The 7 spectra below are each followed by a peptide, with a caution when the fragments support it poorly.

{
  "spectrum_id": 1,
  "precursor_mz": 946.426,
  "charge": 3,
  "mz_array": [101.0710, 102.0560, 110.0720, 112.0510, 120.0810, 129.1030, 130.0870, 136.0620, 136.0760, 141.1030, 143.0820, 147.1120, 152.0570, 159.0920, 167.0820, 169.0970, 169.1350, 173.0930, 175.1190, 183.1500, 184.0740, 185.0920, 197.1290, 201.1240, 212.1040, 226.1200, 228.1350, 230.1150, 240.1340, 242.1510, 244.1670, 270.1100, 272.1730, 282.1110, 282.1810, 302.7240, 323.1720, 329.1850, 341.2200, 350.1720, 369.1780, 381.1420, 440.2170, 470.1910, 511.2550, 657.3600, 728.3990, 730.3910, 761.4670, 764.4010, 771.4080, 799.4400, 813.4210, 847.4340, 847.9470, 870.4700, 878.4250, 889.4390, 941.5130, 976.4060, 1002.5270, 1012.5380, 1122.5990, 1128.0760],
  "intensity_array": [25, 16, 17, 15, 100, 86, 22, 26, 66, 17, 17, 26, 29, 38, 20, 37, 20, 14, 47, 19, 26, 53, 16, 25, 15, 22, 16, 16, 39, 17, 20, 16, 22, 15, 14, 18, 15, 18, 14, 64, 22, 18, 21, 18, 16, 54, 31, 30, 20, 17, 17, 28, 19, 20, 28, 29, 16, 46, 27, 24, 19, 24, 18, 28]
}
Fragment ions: {"y1 +K": 147.1120, "y7": 657.3600, "y7++": 329.1850, "y8 +A": 728.3990, "y9 +A": 799.4400, "y10 +A": 870.4700, "y11 +A": 941.5130, "y12 +A": 1012.5380, "y1-H2O": 129.1030, "y1-NH3": 130.0870, "y2-NH3": 201.1240, "internal SAA-H2O": 212.1040, "internal SAA": 230.1150, "internal AAP": 240.1340, "internal PAAE": 369.1780, "internal PAAEA": 440.2170, "internal PAAEAA": 511.2550, "E immonium": 102.0560, "F immonium": 120.0810, "Y immonium": 136.0760, "W immonium": 159.0920}
Sequence: WT[+79.9663]EGYKDFSAAAESEAAAAAAPAAEAAK selected as M+2 - 0.45; else WTEGY[+79.9663]KDFSAAAESEAAAAAAPAAEAAK selected as M+2 - 0.25; else WTEGYKDFS[+79.9663]AAAESEAAAAAAPAAEAAK selected as M+2 - 0.10; else WTEGYKDFSAAAES[+79.9663]EAAAAAAPAAEAAK selected as M+2 - 0.10
The fragments leave the site open.
Measured neutral mass: 2836.256 Da (M+2 peak)

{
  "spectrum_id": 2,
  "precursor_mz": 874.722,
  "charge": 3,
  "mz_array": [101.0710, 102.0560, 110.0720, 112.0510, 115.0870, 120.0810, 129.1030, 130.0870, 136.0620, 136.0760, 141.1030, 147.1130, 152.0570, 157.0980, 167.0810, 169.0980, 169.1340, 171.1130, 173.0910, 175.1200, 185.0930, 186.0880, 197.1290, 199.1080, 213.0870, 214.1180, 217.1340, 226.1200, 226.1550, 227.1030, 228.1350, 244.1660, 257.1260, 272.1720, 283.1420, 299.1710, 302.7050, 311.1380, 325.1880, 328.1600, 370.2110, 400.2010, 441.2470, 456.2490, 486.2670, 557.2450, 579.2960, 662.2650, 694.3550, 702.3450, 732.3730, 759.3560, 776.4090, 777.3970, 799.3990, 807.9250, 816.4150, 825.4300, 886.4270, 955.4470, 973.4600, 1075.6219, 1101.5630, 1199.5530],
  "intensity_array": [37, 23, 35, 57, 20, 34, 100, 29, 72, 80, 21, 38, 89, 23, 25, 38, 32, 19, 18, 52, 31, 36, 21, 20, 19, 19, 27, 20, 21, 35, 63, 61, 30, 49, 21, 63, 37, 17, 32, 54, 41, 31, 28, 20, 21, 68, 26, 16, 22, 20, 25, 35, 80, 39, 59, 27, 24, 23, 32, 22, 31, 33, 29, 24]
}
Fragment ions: {"y1 +K": 147.1130, "y2 +P": 244.1660, "y4 +NQ": 486.2670, "y6 +SE": 702.3450, "y7 +P": 799.3990, "y7++": 400.2010, "y8 +S": 886.4270, "y9 +S": 973.4600, "b2 +LN": 228.1350, "b3 +A": 299.1710, "b4 +A": 370.2110, "b5 +A": 441.2470, "y1-H2O": 129.1030, "y1-NH3": 130.0870, "y2-H2O": 226.1550, "y9-H2O": 955.4470, "internal AAA": 214.1180, "internal NAA": 257.1260, "internal NAAA": 328.1600, "Q immonium": 101.0710, "E immonium": 102.0560, "F immonium": 120.0810}
Sequence: LNAAAPFSSSSSSSSS[+79.9663]VSSPSENQPK selected as M+2 - 0.20; else LNAAAPFSSSSSSSS[+79.9663]SVSSPSENQPK selected as M+2 - 0.15; else LNAAAPFSSSSSSS[+79.9663]SSVSSPSENQPK selected as M+2 - 0.10; else LNAAAPFSSSSSS[+79.9663]SSSVSSPSENQPK selected as M+2 - 0.10
The fragments leave the site open.
Measured neutral mass: 2621.144 Da (M+2 peak)

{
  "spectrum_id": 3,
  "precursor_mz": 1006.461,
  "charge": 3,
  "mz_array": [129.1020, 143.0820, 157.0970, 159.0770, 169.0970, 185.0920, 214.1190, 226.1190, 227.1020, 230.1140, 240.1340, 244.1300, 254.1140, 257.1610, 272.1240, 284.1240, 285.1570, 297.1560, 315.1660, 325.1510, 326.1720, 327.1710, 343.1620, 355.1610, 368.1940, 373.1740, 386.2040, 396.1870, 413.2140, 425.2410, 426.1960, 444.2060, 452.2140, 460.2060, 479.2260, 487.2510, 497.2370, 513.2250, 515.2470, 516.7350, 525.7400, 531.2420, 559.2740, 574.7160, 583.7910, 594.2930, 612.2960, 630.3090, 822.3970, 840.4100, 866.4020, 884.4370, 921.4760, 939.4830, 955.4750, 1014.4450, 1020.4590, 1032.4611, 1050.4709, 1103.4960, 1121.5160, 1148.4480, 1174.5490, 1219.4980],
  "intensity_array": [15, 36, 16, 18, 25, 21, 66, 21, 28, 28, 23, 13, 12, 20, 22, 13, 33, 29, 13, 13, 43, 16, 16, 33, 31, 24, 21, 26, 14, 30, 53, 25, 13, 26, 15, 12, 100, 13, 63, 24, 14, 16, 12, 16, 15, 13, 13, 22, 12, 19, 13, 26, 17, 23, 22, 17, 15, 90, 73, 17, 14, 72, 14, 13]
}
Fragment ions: {"y11": 1148.4480, "y12 +A": 1219.4980, "b2 +AA": 143.0820, "b3 +A": 214.1190, "b4 +A": 285.1570, "b5 +T": 386.2040, "b6 +E": 515.2470, "b7 +P": 612.2960, "b9 +EV": 840.4100, "b10 +V": 939.4830, "y1-H2O": 129.1020, "y2-H2O": 257.1610, "y11-H3PO4": 1050.4709, "y11-H3PO4++": 525.7400, "y12-H3PO4": 1121.5160, "b5-H2O": 368.1940, "b6-H2O": 497.2370, "b7-H2O": 594.2930, "b9-H2O": 822.3970, "b10-H2O": 921.4760, "a6": 487.2510, "internal GV": 157.0970, "internal TG": 159.0770, "internal AP": 169.0970, "internal PS": 185.0920, "internal AAT-H2O": 226.1190, "internal EP": 227.1020, "internal SAA": 230.1140, "internal AAP": 240.1340, "internal AAT": 244.1300, "internal GVD": 272.1240, "internal AAAT": 315.1660, "internal PEV": 326.1720, "internal GVDA": 343.1620, "internal AATE": 373.1740, "internal PEVV": 425.2410}
Sequence: AAAATEPEVVSTGVDAVSAAAPSSSSSS[+79.9663]SSQK selected as M+1 - 0.25; else AAAATEPEVVSTGVDAVSAAAPSSSSSSS[+79.9663]SQK selected as M+1 - 0.20; else AAAATEPEVVSTGVDAVSAAAPSSSSS[+79.9663]SSSQK selected as M+1 - 0.15; else AAAATEPEVVSTGVDAVSAAAPSSSSSSSS[+79.9663]QK selected as M+1 - 0.15
The fragments leave the site open.
Measured neutral mass: 3016.361 Da (M+1 peak)

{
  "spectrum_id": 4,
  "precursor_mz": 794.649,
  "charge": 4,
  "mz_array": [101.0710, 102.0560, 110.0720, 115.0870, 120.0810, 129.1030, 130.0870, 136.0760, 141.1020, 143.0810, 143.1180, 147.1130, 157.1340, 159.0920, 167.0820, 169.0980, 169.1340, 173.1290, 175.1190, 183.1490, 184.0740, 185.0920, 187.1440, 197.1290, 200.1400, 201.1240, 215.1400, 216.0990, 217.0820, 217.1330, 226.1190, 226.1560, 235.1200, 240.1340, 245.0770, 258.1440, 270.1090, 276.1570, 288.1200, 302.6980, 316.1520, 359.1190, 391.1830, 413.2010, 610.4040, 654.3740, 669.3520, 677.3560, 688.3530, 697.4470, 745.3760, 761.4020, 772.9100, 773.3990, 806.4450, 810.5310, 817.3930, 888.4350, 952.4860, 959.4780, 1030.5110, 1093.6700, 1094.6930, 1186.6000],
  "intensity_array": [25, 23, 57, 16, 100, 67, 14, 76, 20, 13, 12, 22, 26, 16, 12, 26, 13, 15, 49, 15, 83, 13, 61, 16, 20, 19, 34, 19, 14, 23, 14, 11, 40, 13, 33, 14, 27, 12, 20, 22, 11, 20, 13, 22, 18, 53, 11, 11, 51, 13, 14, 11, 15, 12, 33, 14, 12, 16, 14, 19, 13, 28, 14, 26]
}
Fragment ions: {"y1 +K": 147.1130, "y2 +E": 276.1570, "y3 +D": 391.1830, "y6 +PSI": 688.3530, "y7 +E": 817.3930, "y8 +A": 888.4350, "y9 +A": 959.4780, "y10 +A": 1030.5110, "b2 +TL": 215.1400, "b7": 773.3990, "y1-H2O": 129.1030, "y1-NH3": 130.0870, "y2-H2O": 258.1440, "b2-H2O": 197.1290, "b4-NH3": 413.2010, "a2": 187.1440, "internal TVD": 316.1520, "E immonium": 102.0560, "F immonium": 120.0810}
Sequence: TLTNIETARPFDELTVDEVAAAEPSIDEK selected as M+1 - 0.80; else TLTN[+0.9840]IETARPFDELTVDEVAAAEPSIDEK - 0.10
The 1 Da shift has two readings: isotope or deamidation.
Measured neutral mass: 3174.567 Da (M+1 peak)

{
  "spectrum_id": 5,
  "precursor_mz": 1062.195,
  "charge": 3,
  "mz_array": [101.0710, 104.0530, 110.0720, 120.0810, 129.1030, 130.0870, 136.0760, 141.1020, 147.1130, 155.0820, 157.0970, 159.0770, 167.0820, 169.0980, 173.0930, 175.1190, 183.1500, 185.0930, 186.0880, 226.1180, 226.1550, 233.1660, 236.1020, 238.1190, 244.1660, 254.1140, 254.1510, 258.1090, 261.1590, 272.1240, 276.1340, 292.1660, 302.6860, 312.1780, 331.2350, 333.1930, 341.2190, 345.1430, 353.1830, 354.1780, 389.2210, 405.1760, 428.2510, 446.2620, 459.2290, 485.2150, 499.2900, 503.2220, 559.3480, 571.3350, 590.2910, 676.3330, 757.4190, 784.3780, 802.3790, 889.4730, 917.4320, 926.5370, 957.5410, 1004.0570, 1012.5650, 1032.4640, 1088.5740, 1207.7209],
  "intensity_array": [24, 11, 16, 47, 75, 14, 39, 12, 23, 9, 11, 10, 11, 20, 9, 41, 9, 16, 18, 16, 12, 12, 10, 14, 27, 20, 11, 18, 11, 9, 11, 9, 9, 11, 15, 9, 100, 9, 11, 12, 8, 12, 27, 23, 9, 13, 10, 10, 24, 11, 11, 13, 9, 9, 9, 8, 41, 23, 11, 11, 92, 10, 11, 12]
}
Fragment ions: {"y1 +K": 147.1130, "y2 +P": 244.1660, "y3 +P": 341.2190, "y4 +S": 428.2510, "y5 +A": 499.2900, "y9": 926.5370, "y12 +PAI": 1207.7209, "b2 +LF": 261.1590, "b3 +Q": 389.2210, "b6 +ESA": 676.3330, "y1-H2O": 129.1030, "y1-NH3": 130.0870, "y2-H2O": 226.1550, "a2": 233.1660, "internal PSS-H2O": 254.1140, "internal ADA": 258.1090, "internal PSS": 272.1240, "internal QES": 345.1430, "internal ASPP": 353.1830, "internal FQE": 405.1760, "Q immonium": 101.0710, "M immonium": 104.0530, "F immonium": 120.0810}
Sequence: LFQESAIGSADATPSSVM[+15.9949]S[+79.9663]PAISNILASPPK selected as M+2 - 0.55; else LFQESAIGSADAT[+79.9663]PSSVM[+15.9949]SPAISNILASPPK selected as M+2 - 0.15; else LFQESAIGS[+79.9663]ADATPSSVM[+15.9949]SPAISNILASPPK selected as M+2 - 0.05; else LFQESAIGSADATPSS[+79.9663]VM[+15.9949]SPAISNILASPPK selected as M+2 - 0.05
The fragments leave the site open.
Measured neutral mass: 3183.563 Da (M+2 peak)

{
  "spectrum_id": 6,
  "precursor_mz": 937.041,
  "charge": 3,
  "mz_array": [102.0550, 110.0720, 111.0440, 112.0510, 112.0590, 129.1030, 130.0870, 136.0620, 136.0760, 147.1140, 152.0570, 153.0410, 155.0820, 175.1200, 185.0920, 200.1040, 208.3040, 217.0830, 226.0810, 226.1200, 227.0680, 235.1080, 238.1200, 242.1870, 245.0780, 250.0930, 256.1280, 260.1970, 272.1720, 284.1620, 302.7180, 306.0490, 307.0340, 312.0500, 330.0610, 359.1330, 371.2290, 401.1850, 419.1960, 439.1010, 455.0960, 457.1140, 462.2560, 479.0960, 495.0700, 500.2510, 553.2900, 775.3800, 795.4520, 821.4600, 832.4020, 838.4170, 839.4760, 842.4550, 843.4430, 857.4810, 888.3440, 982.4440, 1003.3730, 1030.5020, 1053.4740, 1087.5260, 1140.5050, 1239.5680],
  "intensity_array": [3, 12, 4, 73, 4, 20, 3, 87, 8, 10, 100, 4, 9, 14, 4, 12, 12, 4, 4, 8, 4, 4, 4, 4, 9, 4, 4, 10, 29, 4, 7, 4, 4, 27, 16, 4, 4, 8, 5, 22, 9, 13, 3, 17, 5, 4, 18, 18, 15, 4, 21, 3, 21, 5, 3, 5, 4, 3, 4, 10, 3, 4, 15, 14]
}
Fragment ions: {"y1 +K": 147.1140, "y2 +L": 260.1970, "y4 +SD": 462.2560, "y7 +PSE": 775.3800, "y8 +G": 832.4020, "y10 +PT": 1030.5020, "y11 +G": 1087.5260, "b8": 888.3440, "b9 +D": 1003.3730, "y1-H2O": 129.1030, "y1-NH3": 130.0870, "y2-H2O": 242.1870, "E immonium": 102.0550}
Sequence: SNGNRDEDDENDEDDGPTGPSESDLK selected as M+2 - 0.90
Calculated mass: 2806.0921 Da
Share of listed intensity explained: 14%
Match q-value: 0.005
Measured neutral mass: 2808.101 Da (M+2 peak)

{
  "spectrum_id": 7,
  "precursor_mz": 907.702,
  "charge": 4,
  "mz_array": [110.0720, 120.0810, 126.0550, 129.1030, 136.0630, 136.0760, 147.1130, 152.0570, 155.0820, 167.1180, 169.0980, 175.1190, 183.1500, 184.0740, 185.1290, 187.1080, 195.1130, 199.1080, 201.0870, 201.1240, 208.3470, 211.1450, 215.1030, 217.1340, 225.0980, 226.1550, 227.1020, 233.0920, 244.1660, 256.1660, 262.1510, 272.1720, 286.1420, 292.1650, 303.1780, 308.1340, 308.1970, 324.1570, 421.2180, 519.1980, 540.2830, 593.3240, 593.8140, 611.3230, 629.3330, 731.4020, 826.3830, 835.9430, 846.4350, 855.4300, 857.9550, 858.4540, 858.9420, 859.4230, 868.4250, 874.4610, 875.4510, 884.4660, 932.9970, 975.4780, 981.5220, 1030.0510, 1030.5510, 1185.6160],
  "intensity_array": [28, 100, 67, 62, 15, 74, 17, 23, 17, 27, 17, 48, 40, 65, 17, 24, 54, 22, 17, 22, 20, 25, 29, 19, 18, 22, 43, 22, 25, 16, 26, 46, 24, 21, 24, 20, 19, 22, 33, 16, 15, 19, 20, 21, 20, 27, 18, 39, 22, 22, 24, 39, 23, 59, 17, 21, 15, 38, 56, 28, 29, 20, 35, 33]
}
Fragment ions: {"y1 +R": 175.1190, "y2 +S": 262.1510, "y6": 731.4020, "y7 +D": 846.4350, "y8 +E": 975.4780, "y10 +PI": 1185.6160, "y14++": 835.9430, "y15++ +P": 884.4660, "y16++ +P": 932.9970, "y17++ +P": 981.5220, "y18++ +P": 1030.0510, "b2 +SH": 225.0980, "b4 +T[+79.9663]L": 519.1980, "b7 +PPI": 826.3830, "b3-H3PO4": 308.1340, "b4-H3PO4": 421.2180, "internal PPP": 292.1650, "internal LPP": 308.1970, "internal PEP": 324.1570, "internal PPIYSA": 629.3330, "H immonium": 110.0720, "Y immonium": 136.0760, "y18++ 13C": 1030.5510}
Sequence: SHT[+79.9663]LPPIYSAPEPPPPPPPPKYPIEDLQVESR selected as M+2 - 0.70; else S[+79.9663]HTLPPIYSAPEPPPPPPPPKYPIEDLQVESR selected as M+2 - 0.15
The fragments leave the site open.
Measured neutral mass: 3626.779 Da (M+2 peak)

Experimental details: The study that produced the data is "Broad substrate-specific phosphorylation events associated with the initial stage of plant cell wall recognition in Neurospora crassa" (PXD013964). Origin (species): Neurospora crassa. Digestion of the proteins employed trypsin. The mass spectrometer used for acquisition was Q Exactive.